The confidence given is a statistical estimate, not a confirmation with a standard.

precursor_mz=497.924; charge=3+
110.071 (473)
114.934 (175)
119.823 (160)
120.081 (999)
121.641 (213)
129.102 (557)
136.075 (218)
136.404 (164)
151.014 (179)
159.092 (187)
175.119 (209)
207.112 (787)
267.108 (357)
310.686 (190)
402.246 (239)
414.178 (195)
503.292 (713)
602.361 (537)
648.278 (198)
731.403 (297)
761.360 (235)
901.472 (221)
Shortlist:
* SFEHFIEVTNRL (90%)
Elemental formula: C68H102N18O20; Matched intensity: 67%; Protein: Glycosyl transferase family 3 domain-containing protein (ASPBRDRAFT_193474, A0A1L9UT23); Protein positions: 417-428; Observed mass: 1490.750 Da; Stretches of unproven order: S1-F5, N10-L12
Peak identities: 110.071 [H immonium], 120.081 [F immonium], 207.112 [a2], 267.108 [internal EH], 402.246 [y3], 414.178 [internal FEH], 503.292 [y4], 602.361 [y5], 648.278 [b5], 731.403 [y6], 761.360 [b6]

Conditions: Biological source: Aspergillus brasiliensis CBS 101740. Proteins briefly migrated in SDS-PAGE, excised as a single band, cysteines alkylated, trypsin digested; label-free LC-MS/MS on a Q Exactive HF. Conditions of this sample: strain: CBS 101740; material: conidia; treatment: untreated control; dose: 0 J/cm2. The proteins underwent trypsin digestion. Measurements were performed with Q Exactive HF as the instrument.